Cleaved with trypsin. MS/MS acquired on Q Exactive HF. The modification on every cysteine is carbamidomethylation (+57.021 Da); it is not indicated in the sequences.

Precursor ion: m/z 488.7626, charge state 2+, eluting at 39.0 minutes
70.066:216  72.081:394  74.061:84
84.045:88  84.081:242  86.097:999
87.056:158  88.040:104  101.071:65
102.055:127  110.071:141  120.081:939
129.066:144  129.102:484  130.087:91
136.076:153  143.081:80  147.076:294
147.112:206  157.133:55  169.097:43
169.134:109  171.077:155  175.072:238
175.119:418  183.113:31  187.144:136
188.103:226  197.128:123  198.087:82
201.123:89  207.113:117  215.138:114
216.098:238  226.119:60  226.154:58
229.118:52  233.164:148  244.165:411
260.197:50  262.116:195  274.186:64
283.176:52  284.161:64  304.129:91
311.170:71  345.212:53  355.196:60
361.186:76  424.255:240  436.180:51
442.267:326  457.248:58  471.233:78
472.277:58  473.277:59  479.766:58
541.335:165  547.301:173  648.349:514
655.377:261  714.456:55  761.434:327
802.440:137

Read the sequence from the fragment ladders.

The 2+ precursor at m/z 488.7626 corresponds to a neutral mass of 975.511 Da.

In the y series, reading runs from the C-terminus and begins at water plus a proton (19.018):
y1 147.112: +128.094 = K
y2 244.165: +97.053 = P
y3 345.212: +101.047 = T
y4 442.267: +97.055 = P
y5 541.335: +99.068 = V
y6 655.377: +114.042 = N
y7 802.440: +147.063 = F
Taking the last y ion from MH+ leaves 174.08 = maybe S + S

b fragments, read from the N-terminus, starting with one proton (1.007):
b2 175.072: +174.065 = maybe S + S
b4 436.180: +261.108 = a gap that could be F + N

What the steps support is <174.065>FNVPTPK; they leave the rest open.

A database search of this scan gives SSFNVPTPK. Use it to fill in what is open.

SS weighs 174.064, for the gap of 174.065.
The peptide's calculated mass is 975.503 Da.

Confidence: 90%
Matched peaks: y1 147.112, y2 244.165, y3 345.212, y4 442.267, y5 541.335, y6 655.377, y7 802.440, b2 175.072, b4 436.180, y1-H2O 129.102, y1-NH3 130.087, y2-H2O 226.154, y4-H2O 424.255, b3-H2O 304.129, a2 147.076, int NVP 311.170, int FNV 361.186, imm P 70.066, imm V 72.081, imm T 74.061, imm K-NH3 84.081, imm N 87.056, imm F 120.081